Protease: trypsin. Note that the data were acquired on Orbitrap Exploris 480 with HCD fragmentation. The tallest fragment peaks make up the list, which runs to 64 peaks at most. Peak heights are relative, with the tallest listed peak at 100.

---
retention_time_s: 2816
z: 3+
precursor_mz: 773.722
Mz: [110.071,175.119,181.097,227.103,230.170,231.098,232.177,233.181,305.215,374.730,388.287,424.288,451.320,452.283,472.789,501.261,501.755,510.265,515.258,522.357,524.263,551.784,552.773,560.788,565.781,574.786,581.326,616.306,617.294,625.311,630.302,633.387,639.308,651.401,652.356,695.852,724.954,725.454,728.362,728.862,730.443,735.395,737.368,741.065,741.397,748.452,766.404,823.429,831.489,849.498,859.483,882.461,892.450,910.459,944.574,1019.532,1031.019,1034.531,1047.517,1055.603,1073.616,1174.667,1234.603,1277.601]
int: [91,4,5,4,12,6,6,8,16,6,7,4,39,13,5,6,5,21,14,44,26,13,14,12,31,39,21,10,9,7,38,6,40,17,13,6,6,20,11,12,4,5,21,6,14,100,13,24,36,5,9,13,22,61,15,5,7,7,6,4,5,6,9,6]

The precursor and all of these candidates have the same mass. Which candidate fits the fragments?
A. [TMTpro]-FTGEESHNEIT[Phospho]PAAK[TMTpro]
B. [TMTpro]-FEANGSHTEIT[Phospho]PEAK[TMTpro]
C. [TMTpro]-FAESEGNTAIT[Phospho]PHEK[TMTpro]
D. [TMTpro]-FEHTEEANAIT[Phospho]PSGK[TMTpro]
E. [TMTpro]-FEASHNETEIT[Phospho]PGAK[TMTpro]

Answer: B

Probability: 99%
Peak annotations:
| m/z | ion |
|---|---|
| 110.071 | immonium H |
| 227.103 | int(PE) |
| 231.098 | int(TE) |
| 305.215 | whole tag |
| 374.730 | y4++ |
| 424.288 | a1+ |
| 451.320 | y1+ |
| 452.283 | b1+ |
| 472.789 | y6-H3PO4++ |
| 515.258 | b7-H2O++ |
| 522.357 | y2+ |
| 524.263 | b7++ |
| 565.781 | b8-H2O++ |
| 574.786 | b8++ |
| 581.326 | b2+ |
| 630.302 | b9-H2O++ |
| 633.387 | y3-H2O+ |
| 639.308 | b9++ |
| 651.401 | y3+ |
| 652.356 | b3+ |
| 695.852 | b10++ |
| 730.443 | y4-H2O+ |
| 737.368 | b11-H3PO4++ |
| 741.065 | precursor-H3PO4+++ |
| 741.397 | precursor-H3PO4+++ 13C |
| 748.452 | y4+ |
| 766.404 | b4+ |
| 823.429 | b5+ |
| 831.489 | y5-H3PO4+ |
| 882.461 | a6+ |
| 892.450 | b6-H2O+ |
| 910.459 | b6+ |
| 944.574 | y6-H3PO4+ |
| 1047.517 | b7+ |
| 1073.616 | y7-H3PO4+ |
| 1174.667 | y8-H3PO4+ |
| 1277.601 | b9+ |